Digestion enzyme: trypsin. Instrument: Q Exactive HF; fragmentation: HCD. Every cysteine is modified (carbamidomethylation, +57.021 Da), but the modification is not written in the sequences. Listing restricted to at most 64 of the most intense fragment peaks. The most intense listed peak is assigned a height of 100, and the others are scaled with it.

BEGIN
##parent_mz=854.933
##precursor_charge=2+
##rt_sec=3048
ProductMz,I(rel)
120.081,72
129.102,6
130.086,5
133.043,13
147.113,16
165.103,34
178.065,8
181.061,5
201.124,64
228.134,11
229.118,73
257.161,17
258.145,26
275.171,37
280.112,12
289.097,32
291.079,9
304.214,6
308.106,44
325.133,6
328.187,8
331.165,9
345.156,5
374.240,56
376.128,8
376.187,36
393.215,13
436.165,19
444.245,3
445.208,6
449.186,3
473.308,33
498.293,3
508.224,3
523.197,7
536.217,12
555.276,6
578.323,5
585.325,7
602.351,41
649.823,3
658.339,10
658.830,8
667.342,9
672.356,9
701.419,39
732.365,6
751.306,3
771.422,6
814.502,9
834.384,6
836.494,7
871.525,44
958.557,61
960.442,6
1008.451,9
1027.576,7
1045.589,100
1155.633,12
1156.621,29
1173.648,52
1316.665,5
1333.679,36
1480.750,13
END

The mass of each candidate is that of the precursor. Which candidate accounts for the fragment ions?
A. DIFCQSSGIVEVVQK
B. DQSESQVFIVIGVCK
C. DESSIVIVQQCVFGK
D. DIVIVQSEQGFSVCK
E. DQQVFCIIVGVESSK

Choose A, DIFCQSSGIVEVVQK. Matched b and y ion counts: 19 for A, 1 for B, 1 for C, 4 for D and 1 for E.

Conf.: very strong, 99%
Assignments: {"y1+": 147.113, "y2+": 275.171, "y3+": 374.240, "y4+": 473.308, "y5+": 602.351, "y6+": 701.419, "y7+": 814.502, "y8+": 871.525, "y9+": 958.557, "y10+": 1045.589, "y11+": 1173.648, "y12+": 1333.679, "y12++": 667.342, "y13+": 1480.750, "b2+": 229.118, "b3+": 376.187, "b4+": 536.217, "b6+": 751.306, "b9+": 1008.451, "y1-H2O+": 129.102, "y1-NH3+": 130.086, "y2-H2O+": 257.161, "y2-NH3+": 258.145, "y5-NH3+": 585.325, "y10-H2O+": 1027.576, "y11-H2O+": 1155.633, "y11-NH3+": 1156.621, "y11-H2O++": 578.323, "y12-H2O++": 658.339, "y12-NH3++": 658.830, "y13-NH3++": 732.365, "a2+": 201.124, "a4+": 508.224, "VQ internal": 228.134, "FC-CO internal": 280.112, "CQ internal": 289.097, "FC internal": 308.106, "VEV internal": 328.187, "CQS internal": 376.128, "FCQ internal": 436.165, "FCQS internal": 523.197, "imm. F": 120.081, "imm. C(cam)": 133.043}